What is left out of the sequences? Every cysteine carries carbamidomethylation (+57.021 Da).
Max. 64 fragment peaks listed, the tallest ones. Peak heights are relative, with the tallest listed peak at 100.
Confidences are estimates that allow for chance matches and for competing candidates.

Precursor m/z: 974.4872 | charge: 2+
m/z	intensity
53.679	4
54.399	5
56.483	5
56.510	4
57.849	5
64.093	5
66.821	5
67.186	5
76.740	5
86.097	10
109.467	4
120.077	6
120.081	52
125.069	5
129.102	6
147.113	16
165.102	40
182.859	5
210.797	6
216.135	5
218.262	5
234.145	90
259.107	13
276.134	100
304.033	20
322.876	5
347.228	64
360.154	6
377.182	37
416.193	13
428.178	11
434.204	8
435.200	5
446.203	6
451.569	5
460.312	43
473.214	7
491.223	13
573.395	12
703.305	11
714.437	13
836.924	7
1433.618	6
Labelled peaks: 147.11 (y1); 234.15 (y2); 347.23 (y3); 460.31 (y4); 573.40 (y5); 836.92 (y17 2+); 276.13 (b2); 377.18 (b3); 434.20 (b4); 491.22 (b5); 703.31 (b7); 129.10 (y1-H2O); 216.14 (y2-H2O); 259.11 (b2-NH3); 360.15 (b3-NH3); 416.19 (b4-H2O); 473.21 (b5-H2O); 86.10 (imm. L/I); 120.08 (imm. F)
Top hit: FQTGGPDGDLGSNEILLSK
Assignment confidence: near certain
PTMs: none
Mass error: +0.7 ppm
Share of listed intensity explained: 73%
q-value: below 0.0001
From protein: NAD-specific glutamate dehydrogenase (CNAG_00879, J9VU39)
Protein positions: 729-747
Taxon: Cryptococcus neoformans
Measured neutral mass: 1946.960 Da

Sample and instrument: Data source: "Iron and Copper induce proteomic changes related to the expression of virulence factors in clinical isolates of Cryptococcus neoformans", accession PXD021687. The sample is from Cryptococcus neoformans VNI. Experimental condition: strain: clinical isolate 2807 (VNI); material: cytoplasmic protein extract of yeast cells; medium: minimal medium. Proteins were digested with trypsin. Instrument = Q Exactive HF.